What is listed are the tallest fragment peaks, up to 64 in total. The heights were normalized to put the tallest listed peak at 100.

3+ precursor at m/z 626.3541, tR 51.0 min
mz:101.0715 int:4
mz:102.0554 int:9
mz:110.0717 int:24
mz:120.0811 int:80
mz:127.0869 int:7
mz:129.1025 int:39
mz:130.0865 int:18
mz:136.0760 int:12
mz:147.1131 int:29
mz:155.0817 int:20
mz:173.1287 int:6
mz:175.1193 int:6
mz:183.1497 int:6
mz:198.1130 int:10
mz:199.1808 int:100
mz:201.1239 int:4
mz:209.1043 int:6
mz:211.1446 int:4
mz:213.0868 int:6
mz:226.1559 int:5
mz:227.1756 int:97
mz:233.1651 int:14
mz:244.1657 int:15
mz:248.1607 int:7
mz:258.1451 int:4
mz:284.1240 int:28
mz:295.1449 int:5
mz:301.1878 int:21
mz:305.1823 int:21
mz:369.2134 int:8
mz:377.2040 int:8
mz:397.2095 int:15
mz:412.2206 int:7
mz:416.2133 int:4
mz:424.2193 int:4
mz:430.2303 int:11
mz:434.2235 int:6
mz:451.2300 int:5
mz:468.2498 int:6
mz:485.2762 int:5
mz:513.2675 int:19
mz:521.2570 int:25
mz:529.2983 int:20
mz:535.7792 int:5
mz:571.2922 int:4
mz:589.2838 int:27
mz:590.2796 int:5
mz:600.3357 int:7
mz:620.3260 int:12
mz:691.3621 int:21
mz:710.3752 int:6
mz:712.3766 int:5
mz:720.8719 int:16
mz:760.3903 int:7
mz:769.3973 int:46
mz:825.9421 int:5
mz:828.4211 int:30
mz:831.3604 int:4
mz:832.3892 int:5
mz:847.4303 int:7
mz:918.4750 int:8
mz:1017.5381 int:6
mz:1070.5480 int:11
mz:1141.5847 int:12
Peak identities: 102.0554 is Imm-E, 110.0717 is Imm-H, 127.0869 is PG-CO internal, 129.1025 is y1-H2O, 130.0865 is y1-NH3, 147.1131 is y1, 155.0817 is PG internal, 183.1497 is LP-CO internal, 199.1808 is a2, 209.1043 is y4-NH3^2, 211.1446 is LP internal, 227.1756 is b2, 248.1607 is y2, 258.1451 is AVS internal, 284.1240 is PGE internal, 305.1823 is y3, 397.2095 is LPGE internal, 416.2133 is y4-H2O, 434.2235 is y4, 451.2300 is AK[Glutaryl]H internal, 513.2675 is y14^3, 521.2570 is y5, 535.7792 is y9^2, 571.2922 is y10^2, 620.3260 is y6, 691.3621 is y7, 710.3752 is PGELAK[Glutaryl] internal, 720.8719 is y13^2, 760.3903 is y14-H2O^2, 769.3973 is y14^2, 825.9421 is y15^2, 828.4211 is y8, 1070.5480 is y9, 1141.5847 is y10
Match: LLLPGELAK[Glutaryl]HAVSEGTK
Probability: 90%
Mods: glutarylation on K9
Theoretical neutral mass: 1876.0306 Da
Precursor error: +5.3 ppm
Explained intensity: 67%
Backbone bonds with an ion: 13 of 16
Measured neutral mass: 1876.040 Da
Order not shown by the fragments: G5-L7

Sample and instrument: Species sampled: Homo sapiens. Sample conditions: material: cells; health: clear cell renal cell carcinoma; treatment: anti-HIF2A pull-down. The digestion used trypsin. Instrument: Q Exactive, HCD.